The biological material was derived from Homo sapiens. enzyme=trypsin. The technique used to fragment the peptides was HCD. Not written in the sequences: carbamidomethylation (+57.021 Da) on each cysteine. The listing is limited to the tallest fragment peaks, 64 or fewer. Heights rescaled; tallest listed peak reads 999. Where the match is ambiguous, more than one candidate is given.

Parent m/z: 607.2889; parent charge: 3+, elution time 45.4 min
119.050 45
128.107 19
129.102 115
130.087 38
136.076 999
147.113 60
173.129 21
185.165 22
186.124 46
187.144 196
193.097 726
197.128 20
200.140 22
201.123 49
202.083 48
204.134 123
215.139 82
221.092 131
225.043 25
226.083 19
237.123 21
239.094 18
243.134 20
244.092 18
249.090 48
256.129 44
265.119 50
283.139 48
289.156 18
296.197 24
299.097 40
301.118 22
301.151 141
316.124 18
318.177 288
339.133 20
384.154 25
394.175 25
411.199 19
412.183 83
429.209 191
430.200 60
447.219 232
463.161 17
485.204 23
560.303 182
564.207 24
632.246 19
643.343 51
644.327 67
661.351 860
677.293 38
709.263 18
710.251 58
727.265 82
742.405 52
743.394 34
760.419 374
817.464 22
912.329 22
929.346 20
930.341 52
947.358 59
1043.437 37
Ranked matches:
#1 GYYTM[Oxidation]SNNLVTLENGK: almost certain, 99%
Chemical formula: C78H122N20O28S; Theoretical neutral mass: 1818.8458 Da; Precursor error: -0.5 ppm; Intensity explained: 86%; Protein: CD40 ligand (CD40LG, P29965); Protein positions: 144-159; Neutral mass: 1818.845 Da; Order not shown by the fragments: G1-Y2, M5-N8
Ion assignments: 129.102 [y1-18]; 130.087 [y1-17]; 136.076 [immonium Y]; 147.113 [y1]; 173.129 [int VT-28]; 186.124 [y2-18]; 187.144 [int TL-28]; 193.097 [a2]; 197.128 [int TL-18]; 201.123 [int VT]; 202.083 [int SN]; 204.134 [y2]; 215.139 [int TL]; 221.092 [b2]; 226.083 [int EN-18]; 237.123 [int YT-28]; 243.134 [int LE]; 244.092 [int EN]; 249.090 [int TM[Oxidation]]; 265.119 [int YT]; 301.151 [y3-17]; 316.124 [int SNN]; 318.177 [y3]; 384.154 [b3]; 429.209 [y4-18]; 447.219 [y4]; 463.161 [int M[Oxidation]SNN]; 485.204 [b4]; 560.303 [y5]; 643.343 [y6-18]; 644.327 [y6-17]; 661.351 [y6]; 742.405 [y7-18]; 743.394 [y7-17]; 760.419 [y7]; 929.346 [b8-18]; 947.358 [b8]